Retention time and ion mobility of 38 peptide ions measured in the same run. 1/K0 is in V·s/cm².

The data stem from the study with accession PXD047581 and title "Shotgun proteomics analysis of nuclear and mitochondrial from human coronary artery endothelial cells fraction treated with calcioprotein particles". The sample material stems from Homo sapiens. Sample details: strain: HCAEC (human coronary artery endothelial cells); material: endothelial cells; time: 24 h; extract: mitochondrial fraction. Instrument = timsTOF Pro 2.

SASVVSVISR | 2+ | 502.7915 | 20.2 min | 0.809
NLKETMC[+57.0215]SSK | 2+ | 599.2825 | 7.8 min | 0.888
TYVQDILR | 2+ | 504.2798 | 26.4 min | 0.852
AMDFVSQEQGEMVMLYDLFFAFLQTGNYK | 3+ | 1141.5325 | 54.6 min | 1.274
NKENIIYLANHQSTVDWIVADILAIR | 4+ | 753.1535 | 51.9 min | 1.000
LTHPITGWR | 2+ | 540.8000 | 14.3 min | 0.853
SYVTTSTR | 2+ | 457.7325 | 8.4 min | 0.810
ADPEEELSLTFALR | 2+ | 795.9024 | 45.6 min | 1.046
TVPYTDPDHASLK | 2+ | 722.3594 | 15.5 min | 0.980
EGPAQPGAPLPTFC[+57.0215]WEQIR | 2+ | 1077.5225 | 44.7 min | 1.198
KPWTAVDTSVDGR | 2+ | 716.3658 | 16.4 min | 0.962
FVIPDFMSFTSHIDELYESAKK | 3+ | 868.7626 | 51.4 min | 1.087
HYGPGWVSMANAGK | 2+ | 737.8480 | 20.1 min | 1.003
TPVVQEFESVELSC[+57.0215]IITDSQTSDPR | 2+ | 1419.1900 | 48.8 min | 1.360
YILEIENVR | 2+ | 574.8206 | 31.5 min | 0.893
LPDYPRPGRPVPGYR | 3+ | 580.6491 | 19.0 min | 0.817
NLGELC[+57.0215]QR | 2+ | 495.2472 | 12.6 min | 0.818
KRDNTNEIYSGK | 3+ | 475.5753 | 7.3 min | 0.776
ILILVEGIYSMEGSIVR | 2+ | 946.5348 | 52.2 min | 1.246
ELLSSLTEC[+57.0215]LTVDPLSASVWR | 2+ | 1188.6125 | 52.3 min | 1.288
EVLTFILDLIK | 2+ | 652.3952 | 54.2 min | 0.956
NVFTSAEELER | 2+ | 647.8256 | 27.2 min | 0.932
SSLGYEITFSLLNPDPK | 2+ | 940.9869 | 49.1 min | 1.152
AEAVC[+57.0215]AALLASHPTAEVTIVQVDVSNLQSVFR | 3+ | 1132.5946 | 51.4 min | 1.309
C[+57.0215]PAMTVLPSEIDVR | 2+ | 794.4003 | 36.9 min | 1.042
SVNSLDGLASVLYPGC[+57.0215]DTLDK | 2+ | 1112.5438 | 47.6 min | 1.244
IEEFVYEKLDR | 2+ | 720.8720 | 24.6 min | 0.981
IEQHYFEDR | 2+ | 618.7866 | 11.9 min | 0.909
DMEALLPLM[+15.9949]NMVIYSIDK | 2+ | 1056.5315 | 53.2 min | 1.212
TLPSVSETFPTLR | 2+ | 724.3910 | 37.7 min | 0.991
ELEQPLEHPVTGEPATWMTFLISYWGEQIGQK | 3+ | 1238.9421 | 54.1 min | 1.189
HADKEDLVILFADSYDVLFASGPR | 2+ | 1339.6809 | 51.9 min | 1.418
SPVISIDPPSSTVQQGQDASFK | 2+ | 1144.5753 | 33.9 min | 1.248
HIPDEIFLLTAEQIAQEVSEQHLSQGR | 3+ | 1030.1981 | 51.9 min | 1.213
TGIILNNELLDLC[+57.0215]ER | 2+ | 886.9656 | 44.8 min | 1.115
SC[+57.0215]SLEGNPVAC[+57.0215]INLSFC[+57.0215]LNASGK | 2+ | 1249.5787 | 46.0 min | 1.309
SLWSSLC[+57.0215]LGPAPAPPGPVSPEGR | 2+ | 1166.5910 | 46.1 min | 1.235
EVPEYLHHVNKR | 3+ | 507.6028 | 9.2 min | 0.779